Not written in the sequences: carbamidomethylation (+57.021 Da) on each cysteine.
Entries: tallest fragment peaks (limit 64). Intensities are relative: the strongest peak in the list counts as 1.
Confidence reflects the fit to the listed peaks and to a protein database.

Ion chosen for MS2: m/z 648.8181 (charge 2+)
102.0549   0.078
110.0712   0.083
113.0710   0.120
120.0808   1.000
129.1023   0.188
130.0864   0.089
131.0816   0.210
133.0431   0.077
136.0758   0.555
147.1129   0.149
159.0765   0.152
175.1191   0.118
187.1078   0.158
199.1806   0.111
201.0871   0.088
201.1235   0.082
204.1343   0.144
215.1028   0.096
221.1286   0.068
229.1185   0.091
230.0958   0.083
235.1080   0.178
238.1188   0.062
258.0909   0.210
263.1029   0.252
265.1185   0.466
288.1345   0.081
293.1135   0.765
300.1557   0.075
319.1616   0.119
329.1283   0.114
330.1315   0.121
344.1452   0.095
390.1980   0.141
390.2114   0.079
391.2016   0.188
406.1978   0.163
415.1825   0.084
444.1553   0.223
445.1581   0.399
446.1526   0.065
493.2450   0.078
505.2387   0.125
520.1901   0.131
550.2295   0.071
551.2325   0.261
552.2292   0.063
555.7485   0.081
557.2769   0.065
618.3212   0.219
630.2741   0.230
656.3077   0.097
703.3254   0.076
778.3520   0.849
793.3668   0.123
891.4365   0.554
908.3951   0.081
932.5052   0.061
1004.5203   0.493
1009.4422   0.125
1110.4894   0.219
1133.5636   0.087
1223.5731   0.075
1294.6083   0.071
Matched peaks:
- imm(E), 102.0549
- imm(C(cam)), 133.0431
- imm(Y), 136.0758
- y1, 175.1191
- a2, 265.1185
- b2, 293.1135
- y3, 390.2114
- b3, 406.1978
- y4, 505.2387
- y5, 618.3212
- y6, 778.3520
- y7, 891.4365
- y8, 1004.5203
- y9, 1133.5636
Assignment: YELLCLDNTR 99%
Molecular formula: C55H89N15O19S | Share of listed intensity explained: 39% | Bond coverage: 8 of 9 | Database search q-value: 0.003 | Protein match: Serotransferrin (Tf, Q921I1) | Protein positions: 242-251 | Organism: Mus musculus | Neutral mass: 1295.622 Da | Peptide ends: one end was not made by the enzyme

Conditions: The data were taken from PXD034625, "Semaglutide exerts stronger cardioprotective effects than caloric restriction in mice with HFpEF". organism=Mus musculus. Conditions of this sample: material: blood plasma. Protein cleavage by trypsin. Fragmentation: HCD.